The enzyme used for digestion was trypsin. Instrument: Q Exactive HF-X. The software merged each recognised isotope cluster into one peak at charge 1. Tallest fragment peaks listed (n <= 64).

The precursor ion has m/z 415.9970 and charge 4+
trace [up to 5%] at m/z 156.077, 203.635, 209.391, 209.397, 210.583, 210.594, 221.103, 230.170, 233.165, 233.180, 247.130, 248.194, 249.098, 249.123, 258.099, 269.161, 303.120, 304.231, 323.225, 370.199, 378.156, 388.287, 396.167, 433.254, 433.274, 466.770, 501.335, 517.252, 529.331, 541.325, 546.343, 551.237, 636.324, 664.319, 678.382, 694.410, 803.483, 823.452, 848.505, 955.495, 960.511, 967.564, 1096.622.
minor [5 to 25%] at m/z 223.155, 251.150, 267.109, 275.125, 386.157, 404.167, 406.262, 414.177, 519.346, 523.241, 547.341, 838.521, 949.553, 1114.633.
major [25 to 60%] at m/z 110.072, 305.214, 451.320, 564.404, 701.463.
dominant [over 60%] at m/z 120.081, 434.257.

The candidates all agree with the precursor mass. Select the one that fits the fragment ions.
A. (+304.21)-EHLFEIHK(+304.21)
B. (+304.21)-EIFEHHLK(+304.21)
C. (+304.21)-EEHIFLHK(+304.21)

Option B: (+304.21)-EIFEHHLK(+304.21). Counting the matched b and y ions gives 4 for A, 11 for B and 4 for C.

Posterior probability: 99%
Annotation: [(110.07, "H immonium"), (120.08, "F immonium"), (223.16, "internal HL-CO"), (247.13, "internal HH-CO"), (249.10, "internal EH-H2O"), (251.15, "internal HL"), (267.11, "internal EH"), (275.13, "internal HH"), (305.21, "whole tag"), (386.16, "internal EHH-H2O"), (396.17, "internal FEH-H2O"), (404.17, "internal EHH"), (406.26, "a1"), (414.18, "internal FEH"), (434.26, "b1"), (451.32, "y1"), (517.25, "internal EHHL"), (519.35, "a2"), (529.33, "b2-H2O"), (547.34, "b2"), (551.24, "internal FEHH"), (564.40, "y2"), (694.41, "b3"), (701.46, "y3"), (823.45, "b4"), (838.52, "y4"), (949.55, "y5-H2O"), (960.51, "b5"), (967.56, "y5"), (1096.62, "y6-H2O"), (1114.63, "y6")]